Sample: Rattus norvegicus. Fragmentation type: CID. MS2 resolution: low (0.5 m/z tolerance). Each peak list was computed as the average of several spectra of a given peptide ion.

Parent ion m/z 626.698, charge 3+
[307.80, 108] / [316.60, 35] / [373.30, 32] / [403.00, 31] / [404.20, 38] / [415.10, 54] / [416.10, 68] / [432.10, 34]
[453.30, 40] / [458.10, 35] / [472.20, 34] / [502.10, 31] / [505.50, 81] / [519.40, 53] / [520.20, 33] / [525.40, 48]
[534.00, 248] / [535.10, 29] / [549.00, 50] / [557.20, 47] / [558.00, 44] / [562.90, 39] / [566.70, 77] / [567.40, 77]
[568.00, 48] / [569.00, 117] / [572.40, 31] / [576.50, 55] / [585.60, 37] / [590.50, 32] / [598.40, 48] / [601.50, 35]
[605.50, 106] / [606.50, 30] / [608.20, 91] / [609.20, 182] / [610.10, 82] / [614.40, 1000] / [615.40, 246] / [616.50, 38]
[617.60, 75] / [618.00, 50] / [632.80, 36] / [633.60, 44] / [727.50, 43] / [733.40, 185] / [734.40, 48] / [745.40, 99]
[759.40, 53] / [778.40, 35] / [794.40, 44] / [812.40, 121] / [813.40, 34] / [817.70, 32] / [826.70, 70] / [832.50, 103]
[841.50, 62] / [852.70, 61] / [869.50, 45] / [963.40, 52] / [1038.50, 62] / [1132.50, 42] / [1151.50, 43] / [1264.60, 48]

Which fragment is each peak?
* 404.20 = y3
* 614.40 = y5
* 307.80 = y5++
* 727.50 = y6
* 841.50 = y7
* 505.50 = y9++
* 534.00 = y10++
* 590.50 = y11++
* 826.70 = y16++
* 598.40 = b6
* 812.40 = b8
* 869.50 = b9
* 519.40 = b11++
* 576.50 = b12++
* 1264.60 = b13
* 745.40 = y14-H2O++
* 615.40 = y5 iso1
* 813.40 = b8 iso1

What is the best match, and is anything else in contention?
IIGSVQTLGPANLPLTQR (prob. 99%)

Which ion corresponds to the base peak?
m/z: 614.40 | Ion: y5 | Description: the last 5 residues (PLTQR), charge 1+